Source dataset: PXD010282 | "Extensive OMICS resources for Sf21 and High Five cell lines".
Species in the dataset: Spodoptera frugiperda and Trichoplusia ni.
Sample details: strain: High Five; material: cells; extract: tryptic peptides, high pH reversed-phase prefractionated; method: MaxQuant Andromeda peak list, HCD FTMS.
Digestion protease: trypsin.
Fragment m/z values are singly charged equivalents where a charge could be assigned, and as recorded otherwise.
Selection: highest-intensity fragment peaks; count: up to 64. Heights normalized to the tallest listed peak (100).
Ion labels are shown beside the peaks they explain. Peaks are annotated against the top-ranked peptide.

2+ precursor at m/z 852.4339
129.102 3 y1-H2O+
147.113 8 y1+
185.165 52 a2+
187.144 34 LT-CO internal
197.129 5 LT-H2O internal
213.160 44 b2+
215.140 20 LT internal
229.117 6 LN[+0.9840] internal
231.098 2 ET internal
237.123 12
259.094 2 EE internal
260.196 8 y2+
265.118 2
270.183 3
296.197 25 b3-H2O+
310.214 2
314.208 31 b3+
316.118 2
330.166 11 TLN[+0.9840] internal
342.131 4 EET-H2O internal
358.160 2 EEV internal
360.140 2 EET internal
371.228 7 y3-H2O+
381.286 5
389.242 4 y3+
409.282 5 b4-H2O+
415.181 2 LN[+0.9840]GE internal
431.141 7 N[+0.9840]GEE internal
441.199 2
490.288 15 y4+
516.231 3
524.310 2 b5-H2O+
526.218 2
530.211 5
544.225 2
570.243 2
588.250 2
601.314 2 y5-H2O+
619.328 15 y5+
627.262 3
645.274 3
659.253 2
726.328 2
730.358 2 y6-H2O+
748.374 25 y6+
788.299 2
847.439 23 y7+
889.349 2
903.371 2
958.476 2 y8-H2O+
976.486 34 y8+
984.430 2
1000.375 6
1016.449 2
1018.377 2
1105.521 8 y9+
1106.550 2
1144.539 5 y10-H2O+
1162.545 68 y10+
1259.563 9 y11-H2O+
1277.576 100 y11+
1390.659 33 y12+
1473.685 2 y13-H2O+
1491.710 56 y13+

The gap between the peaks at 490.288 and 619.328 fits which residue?
The step is 129.040; glutamate (E) has residue mass 129.043 and matches it.

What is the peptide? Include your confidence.
VLTLN[+0.9840]GEEVEETEIK
Confidence: 0.99

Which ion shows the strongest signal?
The identity of the m/z 1277.576 peak is y11+: the last 11 residues (NGEEVEETEIK), charge 1+.

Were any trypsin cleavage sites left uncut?
No missed sites.